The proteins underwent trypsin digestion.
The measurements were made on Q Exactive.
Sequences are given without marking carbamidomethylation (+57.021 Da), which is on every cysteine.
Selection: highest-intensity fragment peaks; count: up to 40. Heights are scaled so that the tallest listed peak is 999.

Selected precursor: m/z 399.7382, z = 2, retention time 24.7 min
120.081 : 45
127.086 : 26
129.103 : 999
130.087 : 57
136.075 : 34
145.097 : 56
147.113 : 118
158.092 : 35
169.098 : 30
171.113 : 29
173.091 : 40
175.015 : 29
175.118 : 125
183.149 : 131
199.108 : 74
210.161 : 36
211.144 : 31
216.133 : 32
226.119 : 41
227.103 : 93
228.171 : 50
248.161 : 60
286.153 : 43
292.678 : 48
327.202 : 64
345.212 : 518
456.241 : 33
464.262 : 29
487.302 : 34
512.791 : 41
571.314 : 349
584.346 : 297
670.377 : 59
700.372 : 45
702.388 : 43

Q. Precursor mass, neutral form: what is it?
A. (m/z − 1.00728) × 2 = 797.462 Da.

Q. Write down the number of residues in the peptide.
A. A total of 7 residues.

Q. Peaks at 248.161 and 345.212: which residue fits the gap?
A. The interval measures 97.051 and matches proline (P), residue mass 97.053.

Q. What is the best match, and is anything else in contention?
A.
- KVPEPTK: near certain, 99%

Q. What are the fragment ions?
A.
y1-H2O	129.103
y1-NH3	130.087
y1	147.113
b2-H2O	210.161
b2-NH3	211.144
b2	228.171
y2	248.161
y3-H2O	327.202
y3	345.212
y4-H2O	456.241
y5	571.314
y6	670.377

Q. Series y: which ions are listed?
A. y1, y2, y3, y5 and y6.

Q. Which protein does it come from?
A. Titin (Ttn, A0A8I5ZUN3), residues 11326 to 11332 (shared; other genes: 5).